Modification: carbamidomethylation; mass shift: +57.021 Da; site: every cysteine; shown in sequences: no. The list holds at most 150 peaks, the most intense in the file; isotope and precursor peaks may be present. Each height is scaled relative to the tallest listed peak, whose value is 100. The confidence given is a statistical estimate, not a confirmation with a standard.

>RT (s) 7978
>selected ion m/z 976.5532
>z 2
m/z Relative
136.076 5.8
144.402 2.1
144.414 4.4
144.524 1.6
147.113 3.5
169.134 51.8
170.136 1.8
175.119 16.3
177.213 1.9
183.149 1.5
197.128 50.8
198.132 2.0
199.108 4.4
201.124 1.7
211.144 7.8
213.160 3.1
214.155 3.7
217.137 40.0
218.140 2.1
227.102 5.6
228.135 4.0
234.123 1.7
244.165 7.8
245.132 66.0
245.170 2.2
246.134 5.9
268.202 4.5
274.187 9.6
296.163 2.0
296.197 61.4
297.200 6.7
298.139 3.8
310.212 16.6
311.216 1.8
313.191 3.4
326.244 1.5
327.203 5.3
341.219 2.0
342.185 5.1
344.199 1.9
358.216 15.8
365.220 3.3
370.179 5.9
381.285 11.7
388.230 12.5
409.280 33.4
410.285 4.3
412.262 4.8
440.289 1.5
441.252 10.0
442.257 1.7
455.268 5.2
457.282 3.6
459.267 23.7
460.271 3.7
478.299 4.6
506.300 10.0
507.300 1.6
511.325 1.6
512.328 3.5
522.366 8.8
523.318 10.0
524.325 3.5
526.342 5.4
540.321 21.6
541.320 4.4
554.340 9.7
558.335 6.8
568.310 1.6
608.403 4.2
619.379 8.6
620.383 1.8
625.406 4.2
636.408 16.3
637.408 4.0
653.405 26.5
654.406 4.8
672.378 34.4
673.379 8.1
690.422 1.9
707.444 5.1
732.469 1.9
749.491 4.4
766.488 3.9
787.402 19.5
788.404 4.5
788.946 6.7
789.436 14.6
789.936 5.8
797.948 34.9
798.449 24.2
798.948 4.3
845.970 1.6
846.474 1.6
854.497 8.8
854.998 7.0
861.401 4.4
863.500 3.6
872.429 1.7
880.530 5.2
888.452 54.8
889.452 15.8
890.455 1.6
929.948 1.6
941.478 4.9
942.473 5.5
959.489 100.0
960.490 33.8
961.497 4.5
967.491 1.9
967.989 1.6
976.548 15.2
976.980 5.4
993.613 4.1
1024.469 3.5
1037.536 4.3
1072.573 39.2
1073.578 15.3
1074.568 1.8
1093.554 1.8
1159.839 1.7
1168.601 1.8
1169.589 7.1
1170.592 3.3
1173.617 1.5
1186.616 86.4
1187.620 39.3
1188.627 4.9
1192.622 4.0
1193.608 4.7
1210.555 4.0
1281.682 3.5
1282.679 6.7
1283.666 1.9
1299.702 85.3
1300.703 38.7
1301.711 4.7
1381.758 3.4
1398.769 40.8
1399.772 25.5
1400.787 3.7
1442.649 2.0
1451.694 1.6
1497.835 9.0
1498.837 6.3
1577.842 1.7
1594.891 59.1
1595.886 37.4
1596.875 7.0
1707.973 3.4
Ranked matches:
1) LMLPVVLNLATDNVANVR	very strong, 99%
Chemical formula: C86H150N24O25S
Calculated mass: 1951.0925 Da
Precursor error: -0.3 ppm
Explained intensity: 86%
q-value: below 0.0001
Species: Nematostella vectensis
Observed mass: 1951.092 Da
Order taken from the database: L1-M2
Fragment annotation: 169.134 = internal PV-CO, 170.136 = internal PV-CO M+1, 175.119 = y1, 183.149 = internal LP-CO, 197.128 = internal PV, 198.132 = internal PV M+1, 211.144 = internal LP, 213.160 = internal VL, 217.137 = a2, 218.140 = a2 M+1, 228.135 = internal LN, 245.132 = b2, 246.134 = b2 M+1, 274.187 = y2, 296.197 = internal PVV, 297.200 = internal PVV M+1, 310.212 = internal LPV, 311.216 = internal LPV M+1, 327.203 = internal VLN, 341.219 = internal LNL, 342.185 = internal MLP, 358.216 = b3, 388.230 = y3, 409.280 = internal LPVV, 410.285 = internal LPVV M+1, 440.289 = internal VLNL, 441.252 = internal MLPV, 442.257 = internal MLPV M+1, 455.268 = b4, 459.267 = y4, 460.271 = y4 M+1, 526.342 = a5, 554.340 = b5, 558.335 = y5, 625.406 = a6, 636.408 = internal PVVLNL, 637.408 = internal PVVLNL M+1, 653.405 = b6, 654.406 = b6 M+1, 672.378 = y6, 673.379 = y6 M+1, 766.488 = b7, 787.402 = y7, 788.404 = y7 M+1, 788.946 = y15-H2O^2+, 789.436 = y15-NH3^2+, 789.936 = y15-NH3^2+ M+1, 797.948 = y15^2+, 798.449 = y15^2+ M+1, 798.948 = y15^2+ M+2, 845.970 = y16-NH3^2+, 846.474 = y16-NH3^2+ M+1, 854.497 = y16^2+, 854.998 = y16^2+ M+1, 863.500 = b8-NH3, 880.530 = b8, 888.452 = y8, 889.452 = y8 M+1, 890.455 = y8 M+2, 941.478 = y9-H2O, 942.473 = y9-H2O M+1, 959.489 = y9, 960.490 = y9 M+1, 961.497 = y9 M+2, 976.548 = precursor^2+, 993.613 = b9, 1072.573 = y10, 1073.578 = y10 M+1, 1168.601 = y11-H2O, 1169.589 = y11-NH3, 1170.592 = y11-NH3 M+1, 1186.616 = y11, 1187.620 = y11 M+1, 1188.627 = y11 M+2, 1281.682 = y12-H2O, 1282.679 = y12-NH3, 1299.702 = y12, 1300.703 = y12 M+1, 1301.711 = y12 M+2, 1398.769 = y13, 1399.772 = y13 M+1, 1400.787 = y13 M+2, 1497.835 = y14, 1498.837 = y14 M+1, 1594.891 = y15, 1595.886 = y15 M+1, 1707.973 = y16

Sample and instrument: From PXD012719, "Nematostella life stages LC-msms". Sample species: Nematostella vectensis. Protease used: trypsin. Fragmentation was carried out by HCD, with Q Exactive as the instrument.